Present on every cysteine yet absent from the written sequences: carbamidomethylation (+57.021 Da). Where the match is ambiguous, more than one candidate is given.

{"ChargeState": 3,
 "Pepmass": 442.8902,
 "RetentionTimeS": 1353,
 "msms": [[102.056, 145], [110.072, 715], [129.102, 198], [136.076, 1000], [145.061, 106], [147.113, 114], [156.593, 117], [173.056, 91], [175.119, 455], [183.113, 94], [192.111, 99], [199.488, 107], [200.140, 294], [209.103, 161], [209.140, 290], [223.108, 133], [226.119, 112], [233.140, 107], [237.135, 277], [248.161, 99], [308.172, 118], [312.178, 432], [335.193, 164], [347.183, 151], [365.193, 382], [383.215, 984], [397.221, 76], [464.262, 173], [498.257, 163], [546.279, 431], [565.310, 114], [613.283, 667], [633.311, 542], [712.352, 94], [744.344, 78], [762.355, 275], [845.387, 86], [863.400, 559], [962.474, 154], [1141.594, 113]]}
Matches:
1) NLHVTESYAHR (prob. 99%)
Formula: C57H87N19O18
Observed mass: 1325.649 Da
Order taken from the database: N1-H3
What each peak is: E immonium (102.06); H immonium (110.07); Y immonium (136.08); y(2)^2+ (156.59); y(1) (175.12); y(3)^2+ (192.11); a(2) (200.14); int. AH (209.10); int. HV-CO (209.14); int. HV (237.14); y(2) (312.18); b(3)-H2O (347.18); b(3) (365.19); y(3) (383.22); b(4) (464.26); y(4) (546.28); b(5) (565.31); y(5) (633.31); y(6)-H2O (744.34); y(6) (762.36); y(7)-H2O (845.39); y(7) (863.40); y(8) (962.47)
Further peaks fit a co-eluting peptide: DGVDYSTK, 2+, precursor 442.70. Ions: y(1) (147.11); b(2) (173.06); y(2) (248.16); y(3) (335.19); y(4) (498.26); y(5) (613.28); y(6) (712.35)

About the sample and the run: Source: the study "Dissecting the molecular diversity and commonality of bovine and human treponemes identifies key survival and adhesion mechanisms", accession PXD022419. Comparative genomics of bovine digital dermatitis treponemes, human treponemes and a bovine gastrointestinal treponeme, supported by shotgun proteomics of the sequenced strains grown in routine culture. Proteomes were used to confirm expression of genes unique to bovine strains, such as the phosphate utilisation cluster and the mannuronic acid sugar pathway. The sample: organism: Treponema phagedenis; material: cell pellet. Peptides were produced with trypsin as the protease. Spectra were acquired on Q Exactive.